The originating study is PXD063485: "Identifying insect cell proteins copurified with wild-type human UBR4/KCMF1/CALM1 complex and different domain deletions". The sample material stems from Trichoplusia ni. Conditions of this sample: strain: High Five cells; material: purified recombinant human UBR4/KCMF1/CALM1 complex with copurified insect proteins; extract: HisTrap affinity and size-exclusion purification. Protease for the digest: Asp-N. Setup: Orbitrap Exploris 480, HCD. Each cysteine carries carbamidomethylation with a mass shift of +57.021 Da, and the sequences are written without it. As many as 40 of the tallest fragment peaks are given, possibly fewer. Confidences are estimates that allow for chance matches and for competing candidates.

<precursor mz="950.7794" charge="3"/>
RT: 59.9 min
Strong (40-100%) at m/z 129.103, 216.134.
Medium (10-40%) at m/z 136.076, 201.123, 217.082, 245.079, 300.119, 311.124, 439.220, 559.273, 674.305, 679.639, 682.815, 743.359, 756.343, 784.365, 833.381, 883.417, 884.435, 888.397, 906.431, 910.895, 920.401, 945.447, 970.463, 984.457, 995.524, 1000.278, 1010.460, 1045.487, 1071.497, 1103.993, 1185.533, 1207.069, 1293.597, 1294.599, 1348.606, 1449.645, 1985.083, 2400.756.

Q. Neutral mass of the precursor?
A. It comes to 2849.316 Da, via (m/z − 1.00728) × 3.

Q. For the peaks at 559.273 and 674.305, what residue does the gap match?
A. With a residue mass of 115.027, aspartate (D) matches the gap of 115.032.

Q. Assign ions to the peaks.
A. 136.076 -> imm. Y, 201.123 -> int SI, 216.134 -> int SK, 217.082 -> a_2, 245.079 -> b_2, 311.124 -> y_2, 439.220 -> y_3, 559.273 -> b_5, 674.305 -> b_6, 743.359 -> b_14-17^2+, 756.343 -> y_6, 888.397 -> b_8, 984.457 -> y_8, 1071.497 -> y_9, 1185.533 -> y_10, 1348.606 -> y_11, 1449.645 -> y_12

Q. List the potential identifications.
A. DESKVDDVKNASITYNSEVTESKYE [99%]

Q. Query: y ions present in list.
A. y2, y3, y6, y8, y9, y10, y11 and y12.

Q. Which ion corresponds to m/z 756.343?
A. m/z 756.343, ion y_6, the last 6 residues (TESKYE), charge 1+.

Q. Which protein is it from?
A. Kinesin-like protein KIF20B isoform X1 (LOC113499871, A0A7E5W7P1), residues 714 to 738.

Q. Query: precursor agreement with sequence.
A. The deviation from the calculated m/z of 950.7770 is +2.6 ppm.